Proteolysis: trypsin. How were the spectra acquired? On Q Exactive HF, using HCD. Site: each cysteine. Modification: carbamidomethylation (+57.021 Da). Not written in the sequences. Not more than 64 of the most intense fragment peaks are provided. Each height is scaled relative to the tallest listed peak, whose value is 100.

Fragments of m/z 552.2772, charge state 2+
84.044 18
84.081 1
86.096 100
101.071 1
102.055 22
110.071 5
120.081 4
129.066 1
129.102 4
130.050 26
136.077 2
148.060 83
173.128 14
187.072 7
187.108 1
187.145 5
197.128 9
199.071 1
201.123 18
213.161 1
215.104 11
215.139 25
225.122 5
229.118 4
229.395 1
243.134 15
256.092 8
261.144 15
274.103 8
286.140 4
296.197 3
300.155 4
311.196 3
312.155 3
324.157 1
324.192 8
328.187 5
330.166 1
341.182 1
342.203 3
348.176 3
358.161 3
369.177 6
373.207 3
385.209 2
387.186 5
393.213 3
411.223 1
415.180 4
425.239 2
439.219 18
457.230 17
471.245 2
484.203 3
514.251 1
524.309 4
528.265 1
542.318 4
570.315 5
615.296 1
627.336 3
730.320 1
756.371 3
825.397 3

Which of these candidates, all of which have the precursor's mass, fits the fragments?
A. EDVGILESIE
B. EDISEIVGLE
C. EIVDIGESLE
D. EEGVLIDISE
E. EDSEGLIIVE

C; EIVDIGESLE. Matched b and y ions by option: 6 for A, 3 for B, 9 for C, 5 for D and 1 for E.

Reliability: 99%
Fragment ions: E-H2O immonium 84.044, L/I immonium 86.096, a1 102.055, y1-H2O 130.050, y1 148.060, SL-CO internal 173.128, GE internal 187.072, VD-CO internal 187.108, SL internal 201.123, IV internal 213.161, VD internal 215.104, a2 215.139, b2-H2O 225.122, DI internal 229.118, b2 243.134, GES-H2O internal 256.092, y2 261.144, GES internal 274.103, DIG internal 286.140, IGE internal 300.155, b3-H2O 324.192, IVD internal 328.187, y3-H2O 330.166, b3 342.203, y3 348.176, VDIG internal 385.209, IGES internal 387.186, DIGE internal 415.180, b4-H2O 439.219, b4 457.230, a5 542.318, b5 570.315, b6 627.336, b7 756.371, b8-H2O 825.397